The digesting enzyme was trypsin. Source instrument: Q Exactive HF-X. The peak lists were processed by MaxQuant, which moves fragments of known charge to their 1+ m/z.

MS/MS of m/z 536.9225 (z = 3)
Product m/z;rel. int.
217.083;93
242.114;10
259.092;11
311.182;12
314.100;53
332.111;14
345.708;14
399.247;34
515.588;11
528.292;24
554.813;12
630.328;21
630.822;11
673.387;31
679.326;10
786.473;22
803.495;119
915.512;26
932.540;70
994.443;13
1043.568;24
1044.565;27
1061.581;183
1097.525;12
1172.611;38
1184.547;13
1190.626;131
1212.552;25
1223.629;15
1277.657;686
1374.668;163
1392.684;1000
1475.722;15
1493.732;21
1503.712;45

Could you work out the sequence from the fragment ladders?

The precursor's neutral mass is 1607.746 Da, given m/z 536.9225 and charge 3+.

The y series is read from the C-terminus and starts from water plus a proton (19.018):
y(n) 399.247: +380.229 = residues not identified by this step
y(n) 528.292: +129.045 = E
y(n) 803.495: +275.203 = residues not identified by this step
y(n) 932.540: +129.045 = E
y(n) 1061.581: +129.041 = E
y(n) 1190.626: +129.045 = E
y(n) 1277.657: +87.031 = S
y(n) 1392.684: +115.027 = D
y(n) 1493.732: +101.048 = T
MH+ - last y ion: 115.02 = D

b series (read from the N-terminus; start 1.007, a proton):
b2 217.083: +216.076 = tentatively C + L/I, or D + T, or E + S, order unknown
b3 332.111: +115.028 = D

The steps fix DTDSEEE[275.203]E[380.229], where a mass stands for residues that they leave open.

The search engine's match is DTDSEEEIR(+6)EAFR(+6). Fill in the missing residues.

IR(+6) accounts for the 275.203 gap (calc. 275.205).
AFR(+6) accounts for the 380.229 gap (calc. 380.227).
Total: 1607.747 Da calculated, 1607.746 Da from the precursor.

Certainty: very strong
Fragment matches: b(2) = 217.083, internal EE = 259.092, y(2)-NH3 = 311.182, b(3)-H2O = 314.100, b(3) = 332.111, y(5)(2+) = 345.708, y(3) = 399.247, y(4) = 528.292, y(10)-H2O(2+) = 630.328, y(10)-NH3(2+) = 630.822, y(5)-NH3 = 673.387, y(6)-NH3 = 786.473, y(6) = 803.495, y(7)-NH3 = 915.512, y(7) = 932.540, y(8)-H2O = 1043.568, y(8)-H2O M+1 = 1044.565, y(8) = 1061.581, y(9)-H2O = 1172.611, y(9) = 1190.626, y(10) = 1277.657, y(11)-H2O = 1374.668, y(11) = 1392.684, y(12)-H2O = 1475.722, y(12) = 1493.732